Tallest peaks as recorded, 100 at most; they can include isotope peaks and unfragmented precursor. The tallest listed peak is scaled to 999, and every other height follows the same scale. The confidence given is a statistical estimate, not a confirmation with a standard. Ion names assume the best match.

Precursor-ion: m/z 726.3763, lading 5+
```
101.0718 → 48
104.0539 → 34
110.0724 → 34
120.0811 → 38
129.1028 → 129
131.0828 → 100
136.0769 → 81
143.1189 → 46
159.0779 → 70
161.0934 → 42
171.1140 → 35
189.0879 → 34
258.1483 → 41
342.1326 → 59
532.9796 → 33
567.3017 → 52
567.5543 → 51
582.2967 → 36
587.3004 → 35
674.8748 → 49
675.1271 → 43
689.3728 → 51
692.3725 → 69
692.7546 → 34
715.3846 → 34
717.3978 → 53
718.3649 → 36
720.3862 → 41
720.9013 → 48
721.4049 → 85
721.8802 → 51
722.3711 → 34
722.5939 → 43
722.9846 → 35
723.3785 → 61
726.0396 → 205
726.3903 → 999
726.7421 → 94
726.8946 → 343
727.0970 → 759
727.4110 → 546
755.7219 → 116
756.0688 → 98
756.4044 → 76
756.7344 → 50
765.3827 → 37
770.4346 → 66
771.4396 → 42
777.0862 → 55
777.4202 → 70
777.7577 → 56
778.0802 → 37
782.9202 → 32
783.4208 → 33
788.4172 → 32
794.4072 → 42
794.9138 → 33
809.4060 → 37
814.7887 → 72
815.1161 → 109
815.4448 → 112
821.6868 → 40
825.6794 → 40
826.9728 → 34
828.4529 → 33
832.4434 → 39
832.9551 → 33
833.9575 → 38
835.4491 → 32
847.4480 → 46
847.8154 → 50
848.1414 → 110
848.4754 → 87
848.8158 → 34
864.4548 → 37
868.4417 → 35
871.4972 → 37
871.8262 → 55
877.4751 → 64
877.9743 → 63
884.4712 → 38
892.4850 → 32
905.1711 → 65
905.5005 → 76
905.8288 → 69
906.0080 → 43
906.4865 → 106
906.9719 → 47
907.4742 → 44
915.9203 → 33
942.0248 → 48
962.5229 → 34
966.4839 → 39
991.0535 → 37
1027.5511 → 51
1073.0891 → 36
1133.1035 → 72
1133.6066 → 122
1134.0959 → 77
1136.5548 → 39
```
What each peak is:
- 689.37: y6
- 782.92: y13++
- 832.44: y14++
- 962.52: y16++
- 723.38: y18+++
- 1133.10: y19++
- 755.72: y19+++
- 159.08: b2
- 258.15: b3
- 1136.55: b11
- 131.08: a2
- 342.13: int. PDE
- 101.07: imm(Q)
- 104.05: imm(M)
- 110.07: imm(H)
- 120.08: imm(F)
- 136.08: imm(Y)
- 783.42: y13++ M+1
- 1133.61: y19++ M+1
Possible peptides:
1. SAVANAEHNLELNPDELFVTRIYVDQGPTMKR (90%)
Chemical formula: C158H251N45O51S | Explained intensity: 14% | Bonds covered: 9 of 31 | From protein: Large ribosomal subunit protein uL22 (rplV, A0A8S0XAN2) | Protein positions: 53-84 | Order taken from the database: S1-A2, A4-E11, L12-N13, D15-E16, L17-F18, T20-Q26, G27-R32

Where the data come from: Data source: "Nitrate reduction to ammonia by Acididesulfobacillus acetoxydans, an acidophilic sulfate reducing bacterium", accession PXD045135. Taxon: Acididesulfobacillus acetoxydans. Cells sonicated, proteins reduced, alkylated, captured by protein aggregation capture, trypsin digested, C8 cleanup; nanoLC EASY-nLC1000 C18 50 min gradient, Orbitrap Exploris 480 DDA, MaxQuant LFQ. The sample: strain: DSM 29876; material: cells; medium: anoxic basal medium with glycerol and yeast extract; time: mid-exponential phase; treatment: sulfate as electron acceptor (20 mM sulfate). Protease: trypsin. Peptides were fragmented with HCD and the spectra were recorded on Orbitrap Exploris 480.